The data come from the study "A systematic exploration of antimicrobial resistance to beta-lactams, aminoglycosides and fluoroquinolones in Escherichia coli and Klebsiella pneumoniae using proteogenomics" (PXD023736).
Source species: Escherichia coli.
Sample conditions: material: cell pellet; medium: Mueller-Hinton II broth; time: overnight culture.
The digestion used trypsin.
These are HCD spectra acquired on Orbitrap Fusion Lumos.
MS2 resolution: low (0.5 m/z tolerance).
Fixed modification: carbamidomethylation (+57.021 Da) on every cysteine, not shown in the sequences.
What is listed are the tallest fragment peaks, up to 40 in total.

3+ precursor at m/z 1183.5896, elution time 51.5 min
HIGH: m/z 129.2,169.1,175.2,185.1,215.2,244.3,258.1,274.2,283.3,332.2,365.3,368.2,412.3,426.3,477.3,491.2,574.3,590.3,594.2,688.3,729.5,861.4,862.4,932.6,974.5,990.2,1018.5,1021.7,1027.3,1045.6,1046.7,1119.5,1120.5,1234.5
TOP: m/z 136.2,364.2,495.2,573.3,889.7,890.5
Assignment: ILHIQQQLAGEQVALSDEVNQSEQTTN(deam)FHNR
Confidence in the match: 80%
Other possibilities: ILHIQQQLAGEQVALSDEVNQSEQTTNFHN(deam)R 5%
The doubt is over which residue is modified.
From protein: Glutaminase 1 (glsA1, P77454)
Position in protein: 139-169
Organism: Escherichia coli
Ion assignments, assuming the first:
y1	175.2
b3	364.2
b3 M+1	365.3
y3	426.3
b4	477.3
y4	573.3
y4 M+1	574.3
y5	688.3
b7	861.4
b8	974.5
y8	1018.5
b9	1045.6
y10	1234.5